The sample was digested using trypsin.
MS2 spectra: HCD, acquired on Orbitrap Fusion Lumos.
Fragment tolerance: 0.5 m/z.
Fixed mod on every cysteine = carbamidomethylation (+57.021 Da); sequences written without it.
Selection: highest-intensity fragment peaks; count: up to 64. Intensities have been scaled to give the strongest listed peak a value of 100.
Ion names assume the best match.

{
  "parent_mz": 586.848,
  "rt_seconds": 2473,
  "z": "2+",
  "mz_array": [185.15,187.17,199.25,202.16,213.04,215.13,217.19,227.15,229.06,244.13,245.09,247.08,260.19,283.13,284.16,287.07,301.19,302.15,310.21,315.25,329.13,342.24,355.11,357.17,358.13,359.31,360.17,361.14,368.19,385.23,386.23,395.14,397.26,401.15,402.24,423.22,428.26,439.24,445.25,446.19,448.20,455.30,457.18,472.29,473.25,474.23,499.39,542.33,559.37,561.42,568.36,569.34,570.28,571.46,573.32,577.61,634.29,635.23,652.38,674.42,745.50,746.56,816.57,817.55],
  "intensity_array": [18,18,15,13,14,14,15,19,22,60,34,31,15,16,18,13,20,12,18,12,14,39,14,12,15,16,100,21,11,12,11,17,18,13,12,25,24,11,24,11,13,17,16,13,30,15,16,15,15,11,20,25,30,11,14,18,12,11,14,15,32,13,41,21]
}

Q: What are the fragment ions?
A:
260.19 y2 +LK
448.20 y4 +TS
561.42 y5 +L
674.42 y6 +I
745.50 y7 +A
816.57 y8 +A
244.13 b3 +AGD
357.17 b4 +L
428.26 b5 +A
499.39 b6 +A
746.56 y7 13C
817.55 y8 13C

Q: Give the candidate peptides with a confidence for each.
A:
1. AGDLAAILTSLK (confidence 99%)

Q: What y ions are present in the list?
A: y2, y4, y5, y6, y7 and y8.

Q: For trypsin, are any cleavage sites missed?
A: Zero.

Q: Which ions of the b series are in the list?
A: b3, b4, b5 and b6.